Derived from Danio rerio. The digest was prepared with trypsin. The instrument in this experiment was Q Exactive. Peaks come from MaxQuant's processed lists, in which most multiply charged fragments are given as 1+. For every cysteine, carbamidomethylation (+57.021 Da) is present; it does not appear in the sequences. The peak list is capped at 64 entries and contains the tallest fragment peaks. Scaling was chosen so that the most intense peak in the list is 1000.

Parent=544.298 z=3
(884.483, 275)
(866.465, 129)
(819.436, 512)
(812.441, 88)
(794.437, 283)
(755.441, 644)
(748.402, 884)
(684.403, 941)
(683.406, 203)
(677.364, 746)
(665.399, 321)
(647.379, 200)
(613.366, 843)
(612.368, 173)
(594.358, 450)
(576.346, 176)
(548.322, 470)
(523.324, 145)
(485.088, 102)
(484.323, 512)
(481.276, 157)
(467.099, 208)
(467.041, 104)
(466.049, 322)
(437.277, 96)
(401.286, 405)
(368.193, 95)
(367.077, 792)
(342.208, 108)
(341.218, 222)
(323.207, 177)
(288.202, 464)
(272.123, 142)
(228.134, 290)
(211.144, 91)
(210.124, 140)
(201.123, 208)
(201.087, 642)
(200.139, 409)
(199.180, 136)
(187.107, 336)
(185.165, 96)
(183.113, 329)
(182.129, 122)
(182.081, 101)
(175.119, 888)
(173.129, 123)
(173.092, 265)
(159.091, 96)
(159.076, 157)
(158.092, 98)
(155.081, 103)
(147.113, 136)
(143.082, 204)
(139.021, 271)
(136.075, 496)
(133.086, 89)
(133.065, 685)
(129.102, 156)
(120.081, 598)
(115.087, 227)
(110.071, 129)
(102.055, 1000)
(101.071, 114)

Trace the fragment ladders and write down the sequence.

The precursor ion at m/z 544.298 carries charge 3+, so its neutral mass is 1629.872 Da.

Here is the y series, read from the C-terminus and starting from water plus a proton (19.018):
y1 175.119: +156.101 = R
y2 288.202: +113.083 = L/I
y3 401.286: +113.084 = L/I
y4 548.322: +147.036 = M(+15.99)
y5 677.364: +129.042 = E
y6 748.402: +71.038 = A
y7 819.436: +71.034 = A
From the end of the y ladder to the whole peptide (MH+): 811.44 = an open gap

Beginning at a proton (1.007), read the b ions from the N-terminus:
b2 228.134: +227.127 = a gap (could be A + R, or L/I + N, or Q + V, in either order)
b3 341.218: +113.084 = L/I
b? 612.368: +271.150 = an open gap
b? 683.406: +71.038 = A

The complement of y 819.436 lies 129.04 from b 683.406: E

Sequence with mass gaps: (227.127 Da)L(271.150 Da)AEAAEM(ox)LLR. L = Leu or Ile.

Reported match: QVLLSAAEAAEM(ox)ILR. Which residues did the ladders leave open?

QV weighs 227.127, for the gap of 227.127.
LSA weighs 271.153, for the gap of 271.150.
Peptide mass: 1629.876 Da (calculated).

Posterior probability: 0.99
Fragment assignments:
mz,ion
101.07,a1
102.06,immonium E
158.09,y1-NH3
175.12,y1
200.14,a2
210.12,b2-H2O
228.13,b2
272.12,int(AAE)
288.20,y2
323.21,b3-H2O
341.22,b3
401.29,y3
437.28,b4-NH3
484.32,y4-CH4SO
523.32,b5-H2O
548.32,y4
594.36,b6-H2O
612.37,b6
613.37,y5-CH4SO
665.40,b7-H2O
677.36,y5
683.41,b7
684.40,y6-CH4SO
748.40,y6
755.44,y7-CH4SO
794.44,b8-H2O
819.44,y7
866.47,b9-NH3
884.48,y8-CH4SO